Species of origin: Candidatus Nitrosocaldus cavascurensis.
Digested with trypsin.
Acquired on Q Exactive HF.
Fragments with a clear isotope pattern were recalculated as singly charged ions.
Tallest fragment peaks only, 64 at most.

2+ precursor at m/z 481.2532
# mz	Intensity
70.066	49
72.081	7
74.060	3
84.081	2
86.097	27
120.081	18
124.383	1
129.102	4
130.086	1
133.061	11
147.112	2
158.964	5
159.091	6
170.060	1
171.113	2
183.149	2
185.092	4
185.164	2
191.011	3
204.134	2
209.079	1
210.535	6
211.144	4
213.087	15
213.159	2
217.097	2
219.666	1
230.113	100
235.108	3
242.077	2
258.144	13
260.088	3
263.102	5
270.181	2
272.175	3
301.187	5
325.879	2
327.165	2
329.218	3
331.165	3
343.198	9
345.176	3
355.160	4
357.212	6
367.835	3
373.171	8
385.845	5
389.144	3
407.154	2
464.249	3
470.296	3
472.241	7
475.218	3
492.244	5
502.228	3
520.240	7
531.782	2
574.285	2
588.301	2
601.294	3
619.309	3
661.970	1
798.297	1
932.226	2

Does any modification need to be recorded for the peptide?
No, none.

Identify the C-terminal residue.
N = asparagine.

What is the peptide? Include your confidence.
1. FDSGLVLPN - 99%

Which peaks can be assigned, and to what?
133.061 (y1); 230.113 (y2); 343.198 (y3); 263.102 (b2); 407.154 (b4); 520.240 (b5); 619.309 (b6); 213.087 (y2-NH3); 389.144 (b4-H2O); 502.228 (b5-H2O); 601.294 (b6-H2O); 235.108 (a2); 492.244 (a5); 171.113 (internal GL); 183.149 (internal LP-CO); 185.164 (internal LV-CO); 211.144 (internal LP); 213.159 (internal LV); 242.077 (internal DSG-H2O); 258.144 (internal SGL); 260.088 (internal DSG); 270.181 (internal GLV); 357.212 (internal SGLV); 373.171 (internal DSGL); 70.066 (imm. P); 72.081 (imm. V); 86.097 (imm. L/I); 120.081 (imm. F)

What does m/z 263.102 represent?
The peak at m/z 263.102 is b2: the first 2 residues (FD), charge 1+.

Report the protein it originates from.
Cupredoxin (NCAV_1650, A0A2K5AT37), residues 109 to 117.